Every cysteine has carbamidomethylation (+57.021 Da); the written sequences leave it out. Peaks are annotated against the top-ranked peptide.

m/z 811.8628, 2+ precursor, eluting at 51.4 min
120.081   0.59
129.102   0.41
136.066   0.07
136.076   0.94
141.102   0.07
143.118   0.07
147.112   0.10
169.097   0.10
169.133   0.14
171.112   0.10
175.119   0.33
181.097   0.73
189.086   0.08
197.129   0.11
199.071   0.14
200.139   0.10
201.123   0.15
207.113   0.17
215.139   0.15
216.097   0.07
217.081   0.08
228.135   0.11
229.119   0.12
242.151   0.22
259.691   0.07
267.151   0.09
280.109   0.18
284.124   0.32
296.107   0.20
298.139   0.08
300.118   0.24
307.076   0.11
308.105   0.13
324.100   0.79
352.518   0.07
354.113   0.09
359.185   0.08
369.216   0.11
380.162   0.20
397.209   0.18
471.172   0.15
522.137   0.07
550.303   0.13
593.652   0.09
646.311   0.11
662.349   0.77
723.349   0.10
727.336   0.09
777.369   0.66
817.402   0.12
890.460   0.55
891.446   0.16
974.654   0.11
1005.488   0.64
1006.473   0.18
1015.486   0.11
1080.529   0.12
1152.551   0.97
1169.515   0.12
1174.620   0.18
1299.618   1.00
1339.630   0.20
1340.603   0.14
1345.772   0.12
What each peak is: 175.12: y1, 662.35: y6, 777.37: y7, 890.46: y8, 1005.49: y9, 1152.55: y10, 1299.62: y11, 324.10: b2, 471.17: b3, 296.11: a2, 189.09: int. TD-CO, 197.13: int. TL-H2O, 199.07: int. TD-H2O, 201.12: int. DI-CO, 215.14: int. TL, 217.08: int. TD, 229.12: int. DI, 280.11: int. CF-CO, 308.11: int. CF, 120.08: F immonium, 136.08: Y immonium
Peptide candidates:
* YCFFDIDGTLTDR, probability 99%
Formula: C72H103N17O24S
Precursor mass error: +1.7 ppm
Bonds covered: 7 of 12
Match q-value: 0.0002
Protein match: HAD hydrolase, family IIB (ANACAC_03599, B0MIZ4)
Location: 5-17
Neutral mass: 1621.711 Da

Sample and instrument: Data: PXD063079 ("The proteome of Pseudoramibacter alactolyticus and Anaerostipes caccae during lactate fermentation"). Organisms in this study: Anaerostipes caccae and Pseudoramibacter alactolyticus. Sample details: material: cells; time: mid-exponential phase. The protein sample was treated with trypsin for digestion. Instrument and fragmentation method: Q Exactive, HCD.